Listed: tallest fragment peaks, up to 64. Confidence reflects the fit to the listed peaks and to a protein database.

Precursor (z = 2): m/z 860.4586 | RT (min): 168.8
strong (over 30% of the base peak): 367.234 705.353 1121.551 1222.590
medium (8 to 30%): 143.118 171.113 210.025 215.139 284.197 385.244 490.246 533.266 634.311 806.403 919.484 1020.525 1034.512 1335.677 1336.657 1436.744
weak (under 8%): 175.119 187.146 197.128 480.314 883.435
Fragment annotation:
* 533.266 = y5
* 634.311 = y6
* 705.353 = y7
* 806.403 = y8
* 919.484 = y9
* 1034.512 = y10
* 1121.551 = y11
* 1222.590 = y12
* 1335.677 = y13
* 1436.744 = y14
* 171.113 = b2
* 284.197 = b3
* 385.244 = b4
* 367.234 = b4-H2O
* 480.314 = b5-H2O
* 143.118 = a2
* 187.146 = int. LT-CO
* 197.128 = int. LT-H2O
* 215.139 = int. LT
Call: GLLTLTSDLTATGNSQK
Assignment confidence: very high, 99%
Runners-up: none found
Elemental formula: C72H126N20O28
Calculated monoisotopic mass: 1718.9050 Da
Precursor mass error: -1.4 ppm
Source protein: AsmA domain-containing protein (PP_0287, Q88R47)

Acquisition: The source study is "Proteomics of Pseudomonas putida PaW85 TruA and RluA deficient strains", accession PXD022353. Species: Pseudomonas putida KT2440. Sample conditions: strain: PaW85 (KT2440 isogenic); material: whole cells; genotype: wild type; medium: M9 glucose + casamino acids; time: mid-log phase. Proteolysis: trypsin. Which instrument? LTQ Orbitrap XL.